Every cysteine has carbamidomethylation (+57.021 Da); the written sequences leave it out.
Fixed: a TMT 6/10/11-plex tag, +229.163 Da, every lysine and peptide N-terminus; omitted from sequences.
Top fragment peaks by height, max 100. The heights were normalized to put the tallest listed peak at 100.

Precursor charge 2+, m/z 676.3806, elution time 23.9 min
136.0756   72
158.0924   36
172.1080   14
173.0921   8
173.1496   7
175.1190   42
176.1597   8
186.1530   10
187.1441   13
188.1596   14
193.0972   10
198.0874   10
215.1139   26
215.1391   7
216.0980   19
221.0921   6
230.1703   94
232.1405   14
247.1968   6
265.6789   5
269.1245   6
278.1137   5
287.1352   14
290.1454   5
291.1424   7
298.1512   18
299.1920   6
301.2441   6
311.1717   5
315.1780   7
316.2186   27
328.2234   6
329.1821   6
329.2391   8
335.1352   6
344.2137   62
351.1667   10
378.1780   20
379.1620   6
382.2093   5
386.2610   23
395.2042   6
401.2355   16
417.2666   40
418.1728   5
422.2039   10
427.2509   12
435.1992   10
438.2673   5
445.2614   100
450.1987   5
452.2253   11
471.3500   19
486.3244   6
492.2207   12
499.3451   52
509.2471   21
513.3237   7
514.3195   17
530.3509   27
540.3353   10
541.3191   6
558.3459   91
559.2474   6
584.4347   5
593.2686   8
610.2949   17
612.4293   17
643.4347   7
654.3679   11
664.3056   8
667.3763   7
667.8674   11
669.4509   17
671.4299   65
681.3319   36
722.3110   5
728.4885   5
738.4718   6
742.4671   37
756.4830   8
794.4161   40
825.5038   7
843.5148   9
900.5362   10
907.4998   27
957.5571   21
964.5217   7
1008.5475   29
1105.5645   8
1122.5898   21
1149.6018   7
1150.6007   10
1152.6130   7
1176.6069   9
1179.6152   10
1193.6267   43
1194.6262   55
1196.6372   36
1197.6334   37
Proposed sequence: NTIIATGGYGR (confidence 99%)
Intensity explained: 65%
Bond coverage: 10 of 10
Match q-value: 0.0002
Protein match: Succinate dehydrogenase [ubiquinone] flavoprotein subunit, mitochondrial (Sdha, Q920L2)
Residues: 243-253
Species: Rattus norvegicus
Neutral mass: 1350.747 Da
Stretches of unproven order: none
Ion assignments: 136.0756 (imm. Y), 158.0924 (y1-NH3), 173.0921 (internal AT), 175.1190 (y1), 187.1441 (internal TI-CO), 193.0972 (internal GY-CO), 198.0874 (internal TGG-H2O), 215.1139 (y2-NH3), 215.1391 (internal TI), 216.0980 (internal TGG), 221.0921 (internal GY), 230.1703 (whole tag), 232.1405 (y2), 278.1137 (internal GGY), 287.1352 (internal ATGG), 316.2186 (a1), 328.2234 (internal TII), 335.1352 (internal GGYG), 344.2137 (b1), 378.1780 (y3-NH3), 379.1620 (internal TGGY), 395.2042 (y3), 417.2666 (a2), 427.2509 (b2-H2O), 435.1992 (y4-NH3), 445.2614 (b2), 452.2253 (y4), 492.2207 (y5-NH3), 509.2471 (y5), 530.3509 (a3), 540.3353 (b3-H2O), 541.3191 (b3-NH3), 558.3459 (b3), 593.2686 (y6-NH3), 610.2949 (y6), 643.4347 (a4), 664.3056 (y7-NH3), 667.3763 (parent-H2O 2+), 667.8674 (parent-NH3 2+), 671.4299 (b4), 681.3319 (y7), 742.4671 (b5), 794.4161 (y8), 825.5038 (b6-H2O), 843.5148 (b6), 900.5362 (b7), 907.4998 (y9), 957.5571 (b8), 1008.5475 (y10)

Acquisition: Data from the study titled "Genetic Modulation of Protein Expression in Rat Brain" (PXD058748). Sampled organism(s): Rattus norvegicus. Sample conditions: material: whole brain. Protease for the digest: trypsin. Fragment spectra were generated by HCD and measured on Orbitrap Fusion.